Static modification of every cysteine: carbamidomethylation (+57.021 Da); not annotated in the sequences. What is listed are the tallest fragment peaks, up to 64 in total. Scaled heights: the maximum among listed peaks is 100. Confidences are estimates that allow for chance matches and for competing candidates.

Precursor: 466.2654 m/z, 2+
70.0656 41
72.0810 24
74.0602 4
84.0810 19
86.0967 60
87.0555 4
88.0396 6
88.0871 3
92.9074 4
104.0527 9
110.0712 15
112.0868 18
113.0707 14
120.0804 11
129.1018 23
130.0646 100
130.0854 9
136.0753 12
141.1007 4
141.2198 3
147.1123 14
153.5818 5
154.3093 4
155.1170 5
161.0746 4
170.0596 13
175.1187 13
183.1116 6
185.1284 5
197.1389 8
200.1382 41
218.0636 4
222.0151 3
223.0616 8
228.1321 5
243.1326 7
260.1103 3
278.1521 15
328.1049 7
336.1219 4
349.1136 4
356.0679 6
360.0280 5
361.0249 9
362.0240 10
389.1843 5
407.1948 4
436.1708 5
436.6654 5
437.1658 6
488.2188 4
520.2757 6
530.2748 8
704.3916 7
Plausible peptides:
- NLALLEMK | secure, 99%
Mods: none
Calculated mass: 930.5208 Da
Precursor mass error: -4.9 ppm
Share of listed intensity explained: 35%
Cleavages seen: 5 of 7
Protein match: Putative Cytochrome P450 (NITMOv2_0520, A0A0K2G7L5)
Species: Nitrospira moscoviensis
Fragment ions:
70.0656 41 n/a
72.0810 24 n/a
74.0602 4 n/a
84.0810 19 imm(K-NH3)
86.0967 60 imm(L/I)
87.0555 4 a1
88.0396 6 n/a
88.0871 3 n/a
92.9074 4 n/a
104.0527 9 imm(M)
110.0712 15 n/a
112.0868 18 n/a
113.0707 14 n/a
120.0804 11 n/a
129.1018 23 y1-H2O
130.0646 100 n/a
130.0854 9 y1-NH3
136.0753 12 n/a
141.1007 4 n/a
141.2198 3 n/a
147.1123 14 y1
153.5818 5 n/a
154.3093 4 n/a
155.1170 5 n/a
161.0746 4 n/a
170.0596 13 n/a
175.1187 13 n/a
183.1116 6 n/a
185.1284 5 n/a
197.1389 8 n/a
200.1382 41 a2
218.0636 4 n/a
222.0151 3 n/a
223.0616 8 n/a
228.1321 5 b2
243.1326 7 n/a
260.1103 3 n/a
278.1521 15 y2
328.1049 7 n/a
336.1219 4 n/a
349.1136 4 n/a
356.0679 6 n/a
360.0280 5 n/a
361.0249 9 n/a
362.0240 10 n/a
389.1843 5 y3-H2O
407.1948 4 y3
436.1708 5 n/a
436.6654 5 n/a
437.1658 6 n/a
488.2188 4 n/a
520.2757 6 y4
530.2748 8 n/a
704.3916 7 y6

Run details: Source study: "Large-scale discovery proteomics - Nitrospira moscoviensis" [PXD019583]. Source species: Nitrospira moscoviensis. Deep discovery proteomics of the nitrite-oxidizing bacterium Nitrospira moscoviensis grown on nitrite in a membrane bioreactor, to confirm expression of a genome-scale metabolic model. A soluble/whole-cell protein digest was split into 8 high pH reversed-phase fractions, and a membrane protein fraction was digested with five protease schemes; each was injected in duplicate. Experimental condition: run type: fraction series; strain: M-1; genome: NZ_CP011801.1; material: cells; medium: NOB mineral salts medium with nitrite; setting: membrane bioreactor, steady state; extract: soluble protein fraction, high pH reversed-phase fractionated; fraction: high pH fraction 8. Protease used: trypsin. Instrument = Q Exactive.